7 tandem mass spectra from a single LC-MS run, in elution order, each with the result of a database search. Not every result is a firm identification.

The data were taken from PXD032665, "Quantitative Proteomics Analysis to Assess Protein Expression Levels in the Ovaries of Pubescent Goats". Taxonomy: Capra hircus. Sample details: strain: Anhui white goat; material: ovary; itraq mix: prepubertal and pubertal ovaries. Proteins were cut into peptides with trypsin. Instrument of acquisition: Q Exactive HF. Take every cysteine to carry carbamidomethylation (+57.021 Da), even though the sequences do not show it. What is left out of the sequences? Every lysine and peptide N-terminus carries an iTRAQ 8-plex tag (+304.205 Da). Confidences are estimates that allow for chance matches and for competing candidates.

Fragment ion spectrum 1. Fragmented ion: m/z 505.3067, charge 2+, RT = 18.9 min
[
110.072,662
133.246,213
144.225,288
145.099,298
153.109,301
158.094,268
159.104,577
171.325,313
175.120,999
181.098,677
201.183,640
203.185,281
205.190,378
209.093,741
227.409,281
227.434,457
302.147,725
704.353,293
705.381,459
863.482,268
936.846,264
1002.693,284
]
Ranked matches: unassigned

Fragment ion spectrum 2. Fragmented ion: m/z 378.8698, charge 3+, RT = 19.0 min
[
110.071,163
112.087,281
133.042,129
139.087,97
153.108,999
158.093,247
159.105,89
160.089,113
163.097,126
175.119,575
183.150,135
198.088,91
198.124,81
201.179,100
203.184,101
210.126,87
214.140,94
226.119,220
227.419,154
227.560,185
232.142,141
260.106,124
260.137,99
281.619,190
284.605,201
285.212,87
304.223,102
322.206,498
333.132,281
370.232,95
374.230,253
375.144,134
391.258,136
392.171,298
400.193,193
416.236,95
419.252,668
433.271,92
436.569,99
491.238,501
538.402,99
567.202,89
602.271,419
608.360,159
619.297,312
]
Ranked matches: {"NPQVCGR": 0.95}
Modified residues: only the fixed ones
Matched intensity: 41%
Assignments:
175.119 y1+
232.142 y2+
392.171 y3+
491.238 y4+
619.297 y5+
419.252 b1+
158.093 y1-NH3+
375.144 y3-NH3+
602.271 y5-NH3+
391.258 a1+
112.087 R-NH3 immonium
133.042 C(cam) immonium

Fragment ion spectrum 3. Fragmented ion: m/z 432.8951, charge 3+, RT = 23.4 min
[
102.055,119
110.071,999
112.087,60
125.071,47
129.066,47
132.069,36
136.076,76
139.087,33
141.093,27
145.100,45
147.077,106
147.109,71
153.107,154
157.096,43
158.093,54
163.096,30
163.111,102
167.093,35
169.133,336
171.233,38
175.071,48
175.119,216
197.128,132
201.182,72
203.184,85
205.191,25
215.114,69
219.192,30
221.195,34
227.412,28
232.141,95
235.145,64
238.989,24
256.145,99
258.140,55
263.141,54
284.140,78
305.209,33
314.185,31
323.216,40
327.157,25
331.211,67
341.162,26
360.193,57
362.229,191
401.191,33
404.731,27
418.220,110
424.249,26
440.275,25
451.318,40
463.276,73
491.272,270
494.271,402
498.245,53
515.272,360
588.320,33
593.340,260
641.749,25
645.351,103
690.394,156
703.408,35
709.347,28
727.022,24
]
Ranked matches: {"GEPGHPWGR": 0.99}
Modified residues: only the fixed ones
Matched intensity: 50%
Assignments:
175.119 y1+
232.141 y2+
418.220 y3+
515.272 y4+
258.140 y4++
709.347 y6+
362.229 b1+
491.272 b2+
588.320 b3+
645.351 b4+
158.093 y1-NH3+
215.114 y2-NH3+
401.191 y3-NH3+
498.245 y4-NH3+
463.276 a2+
256.145 internal PW-CO
284.140 internal PW
341.162 internal PWG
102.055 E immonium
110.071 H immonium
112.087 R-NH3 immonium

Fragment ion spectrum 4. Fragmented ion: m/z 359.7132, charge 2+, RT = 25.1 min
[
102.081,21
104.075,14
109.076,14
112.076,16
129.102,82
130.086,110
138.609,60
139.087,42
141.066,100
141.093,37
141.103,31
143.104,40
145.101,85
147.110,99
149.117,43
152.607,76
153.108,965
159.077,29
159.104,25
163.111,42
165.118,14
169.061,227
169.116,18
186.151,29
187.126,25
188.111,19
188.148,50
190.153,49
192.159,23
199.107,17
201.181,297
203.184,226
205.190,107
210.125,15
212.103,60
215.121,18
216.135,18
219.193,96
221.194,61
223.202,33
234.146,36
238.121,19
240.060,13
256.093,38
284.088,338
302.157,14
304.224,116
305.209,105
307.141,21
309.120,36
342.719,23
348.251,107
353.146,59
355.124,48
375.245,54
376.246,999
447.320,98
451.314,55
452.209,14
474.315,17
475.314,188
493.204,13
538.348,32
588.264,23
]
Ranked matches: no confident match

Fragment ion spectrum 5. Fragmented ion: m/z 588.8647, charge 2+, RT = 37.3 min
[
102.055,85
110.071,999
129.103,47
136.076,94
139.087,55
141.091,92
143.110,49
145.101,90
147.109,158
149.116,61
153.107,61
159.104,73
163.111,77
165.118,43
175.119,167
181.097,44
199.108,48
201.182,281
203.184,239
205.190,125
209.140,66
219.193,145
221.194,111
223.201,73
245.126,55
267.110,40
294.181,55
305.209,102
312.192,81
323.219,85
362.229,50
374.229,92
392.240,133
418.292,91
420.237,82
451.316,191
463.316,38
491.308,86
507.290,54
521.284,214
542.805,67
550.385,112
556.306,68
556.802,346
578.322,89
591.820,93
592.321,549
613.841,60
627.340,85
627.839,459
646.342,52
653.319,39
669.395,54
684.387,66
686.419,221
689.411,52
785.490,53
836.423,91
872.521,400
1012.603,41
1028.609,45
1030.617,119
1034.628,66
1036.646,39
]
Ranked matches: {"SVPTLISR": 0.50}
Assignments:
175.119 y1+
686.419 y6+
785.490 y7+
392.240 b1+
491.308 b2+
689.411 b4+
245.126 y2-NH3+
669.395 y6-NH3+
463.316 a2+

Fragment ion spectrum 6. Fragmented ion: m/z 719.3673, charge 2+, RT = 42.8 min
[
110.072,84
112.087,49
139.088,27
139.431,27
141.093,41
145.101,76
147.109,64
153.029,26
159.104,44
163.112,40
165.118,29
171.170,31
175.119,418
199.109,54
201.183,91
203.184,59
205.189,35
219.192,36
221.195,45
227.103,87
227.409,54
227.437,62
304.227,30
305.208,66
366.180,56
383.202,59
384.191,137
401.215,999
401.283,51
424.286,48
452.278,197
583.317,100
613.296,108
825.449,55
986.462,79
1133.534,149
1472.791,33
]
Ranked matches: {"FMLEPDPER": 0.70}
Assignments:
175.119 y1+
401.215 y3+
613.296 y5+
986.462 y8+
452.278 b1+
583.317 b2+
825.449 b4+
383.202 y3-H2O+
384.191 y3-NH3+
424.286 a1+
199.109 internal EP-CO
227.103 internal EP
112.087 R-NH3 immonium

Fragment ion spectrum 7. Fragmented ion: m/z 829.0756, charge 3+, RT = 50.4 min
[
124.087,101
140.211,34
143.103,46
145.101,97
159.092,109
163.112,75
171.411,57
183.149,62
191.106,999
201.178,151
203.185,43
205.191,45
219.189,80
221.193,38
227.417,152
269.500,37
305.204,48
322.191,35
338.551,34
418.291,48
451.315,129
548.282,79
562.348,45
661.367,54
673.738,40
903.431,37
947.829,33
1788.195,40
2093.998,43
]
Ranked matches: unknown